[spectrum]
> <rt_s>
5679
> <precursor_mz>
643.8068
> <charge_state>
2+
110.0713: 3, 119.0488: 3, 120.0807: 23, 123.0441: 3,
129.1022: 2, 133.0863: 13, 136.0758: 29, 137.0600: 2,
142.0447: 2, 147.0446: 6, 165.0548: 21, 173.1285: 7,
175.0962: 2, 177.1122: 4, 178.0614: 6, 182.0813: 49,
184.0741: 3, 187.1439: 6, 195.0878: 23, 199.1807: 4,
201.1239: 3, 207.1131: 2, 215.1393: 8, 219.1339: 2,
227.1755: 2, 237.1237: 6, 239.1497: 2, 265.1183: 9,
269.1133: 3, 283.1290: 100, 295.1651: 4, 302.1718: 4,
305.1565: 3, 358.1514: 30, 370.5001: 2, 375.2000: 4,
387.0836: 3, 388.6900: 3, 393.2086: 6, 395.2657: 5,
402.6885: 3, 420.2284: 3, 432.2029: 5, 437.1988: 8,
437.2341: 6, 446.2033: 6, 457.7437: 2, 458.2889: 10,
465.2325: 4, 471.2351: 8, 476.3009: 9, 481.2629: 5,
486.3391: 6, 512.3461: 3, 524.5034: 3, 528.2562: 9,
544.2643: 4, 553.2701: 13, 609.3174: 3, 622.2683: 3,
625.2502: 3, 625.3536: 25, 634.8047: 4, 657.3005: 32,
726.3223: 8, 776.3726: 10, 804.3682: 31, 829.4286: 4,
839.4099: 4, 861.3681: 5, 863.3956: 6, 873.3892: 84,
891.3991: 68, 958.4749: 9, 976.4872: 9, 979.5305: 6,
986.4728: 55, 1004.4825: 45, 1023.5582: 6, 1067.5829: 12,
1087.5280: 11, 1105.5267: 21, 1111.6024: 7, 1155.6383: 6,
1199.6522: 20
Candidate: GHYLGEFSITY, 99%
Elemental formula: C61H83N13O18; Precursor error: +0.9 ppm; Share of listed intensity explained: 71%; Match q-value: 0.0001; Protein: Small ribosomal subunit protein uS19 (RPS15, P62841); Order taken from the database: G1-H2
Peak identities:
- immonium H, 110.0713
- immonium F, 120.0807
- immonium Y, 136.0758
- internal SI-CO, 173.1285
- y1, 182.0813
- internal IT-CO, 187.1439
- b2, 195.0878
- internal SI, 201.1239
- internal IT, 215.1393
- y2-H2O, 265.1183
- y2, 283.1290
- internal SIT, 302.1718
- b3, 358.1514
- b7++, 402.6885
- b8-H2O++, 437.1988
- b8++, 446.2033
- y4-H2O, 465.2325
- b4, 471.2351
- b5, 528.2562
- b10-H2O++, 544.2643
- b10++, 553.2701
- precursor-H2O++, 634.8047
- b6, 657.3005
- a7, 776.3726
- b7, 804.3682
- b8-H2O, 873.3892
- b8, 891.3991
- a9, 976.4872
- b9-H2O, 986.4728
- b9, 1004.4825
- b10-H2O, 1087.5280
- b10, 1105.5267

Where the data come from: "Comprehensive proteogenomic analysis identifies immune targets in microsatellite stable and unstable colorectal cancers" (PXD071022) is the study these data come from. The sample was obtained from Homo sapiens. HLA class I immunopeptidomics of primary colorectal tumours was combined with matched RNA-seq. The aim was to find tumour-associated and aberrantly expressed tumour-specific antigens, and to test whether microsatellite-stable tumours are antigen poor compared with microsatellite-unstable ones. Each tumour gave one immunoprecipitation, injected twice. Sample conditions: material: primary tumor tissue (colon); clinical group: colorectal adenocarcinoma; extract: HLA class I peptides (W6/32 immunoprecipitation). Which protease was used? None; the peptides were measured undigested. The instrument in this experiment was Orbitrap Ascend.